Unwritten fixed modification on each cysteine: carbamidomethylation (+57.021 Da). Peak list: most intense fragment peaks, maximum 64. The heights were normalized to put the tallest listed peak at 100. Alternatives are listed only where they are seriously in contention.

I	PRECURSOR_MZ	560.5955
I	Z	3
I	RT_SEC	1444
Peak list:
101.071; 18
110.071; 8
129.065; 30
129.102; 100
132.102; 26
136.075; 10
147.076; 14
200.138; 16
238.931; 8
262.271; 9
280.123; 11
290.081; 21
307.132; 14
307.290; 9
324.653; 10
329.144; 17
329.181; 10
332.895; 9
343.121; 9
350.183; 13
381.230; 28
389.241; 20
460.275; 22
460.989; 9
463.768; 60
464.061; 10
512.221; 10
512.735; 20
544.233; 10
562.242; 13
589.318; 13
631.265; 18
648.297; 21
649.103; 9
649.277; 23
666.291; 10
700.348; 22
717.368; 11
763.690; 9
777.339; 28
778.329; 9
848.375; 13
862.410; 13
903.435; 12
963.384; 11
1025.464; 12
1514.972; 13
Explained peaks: 777.34 is b8, 132.10 is y1, 649.28 is b7, 700.35 is y6-NH3, 460.28 is y4, 389.24 is y3, 101.07 is Q immonium, 631.27 is b7-H2O, 329.14 is int. QEA, 350.18 is y6-H2O^2, 848.38 is b9, 562.24 is b6, 589.32 is y5, 903.44 is y8, 963.38 is b10, 717.37 is y6, 544.23 is b6-H2O, 329.18 is int. EAK
Candidate peptides:
1. KSGSDSSQADQEAKEL | high
PTMs: none
Formula: C66H110N20O31
Error: +0.0 ppm
Matched intensity: 37%
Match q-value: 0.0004
Protein: Ubiquitin-conjugating enzyme E2 J1 (UBE2J1, Q9Y385)
Residues: 164-179
Species: Homo sapiens
Neutral mass: 1678.765 Da
Residues the ladder does not order: K1-S6, K14-E15

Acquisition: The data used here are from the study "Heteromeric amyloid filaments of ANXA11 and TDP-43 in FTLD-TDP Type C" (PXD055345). Taxon: Homo sapiens. Recorded for this sample: material: prefrontal cortex, sarkosyl-insoluble filament extract; clinical group: FTLD-TDP type C; extract: sarkosyl-insoluble, chymotrypsin digest; fraction: 5. The protein sample was treated with chymotrypsin for digestion. How were the spectra acquired? On Q Exactive Plus, using HCD.